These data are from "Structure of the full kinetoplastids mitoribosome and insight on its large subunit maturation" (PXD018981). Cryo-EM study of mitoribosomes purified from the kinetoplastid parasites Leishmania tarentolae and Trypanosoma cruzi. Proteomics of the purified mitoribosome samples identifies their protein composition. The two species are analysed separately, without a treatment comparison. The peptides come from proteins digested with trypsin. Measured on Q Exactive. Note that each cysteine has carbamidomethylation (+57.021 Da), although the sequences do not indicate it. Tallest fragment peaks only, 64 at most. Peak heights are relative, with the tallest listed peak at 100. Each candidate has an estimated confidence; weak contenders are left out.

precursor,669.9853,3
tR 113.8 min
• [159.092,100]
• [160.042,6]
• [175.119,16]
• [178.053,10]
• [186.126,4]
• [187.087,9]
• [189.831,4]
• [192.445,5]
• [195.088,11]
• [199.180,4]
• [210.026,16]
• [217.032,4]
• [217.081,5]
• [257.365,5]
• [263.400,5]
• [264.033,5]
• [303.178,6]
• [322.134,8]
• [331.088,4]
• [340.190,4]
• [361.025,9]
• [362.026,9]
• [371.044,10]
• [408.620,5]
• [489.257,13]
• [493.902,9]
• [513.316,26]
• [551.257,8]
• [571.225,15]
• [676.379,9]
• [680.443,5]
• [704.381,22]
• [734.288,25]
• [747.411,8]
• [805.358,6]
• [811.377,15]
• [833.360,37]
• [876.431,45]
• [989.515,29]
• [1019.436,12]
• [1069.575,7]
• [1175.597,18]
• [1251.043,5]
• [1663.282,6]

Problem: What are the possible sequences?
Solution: HGFDGGYVWLGDSKWQR, almost certain

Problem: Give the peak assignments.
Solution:
- y1, 175.119
- y2, 303.178
- y3, 489.257
- y5, 704.381
- y7, 876.431
- y8, 989.515
- y9, 1175.597
- b2, 195.088
- b6, 571.225
- b7, 734.288
- b8, 833.360
- b9, 1019.436
- a8, 805.358
- immonium W, 159.092

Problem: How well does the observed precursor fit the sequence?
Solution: The calculated m/z is 669.9869, so the error is -2.3 ppm.

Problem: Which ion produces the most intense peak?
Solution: The peak at m/z 159.092 is assigned to immonium W, which represents the immonium ion of tryptophan.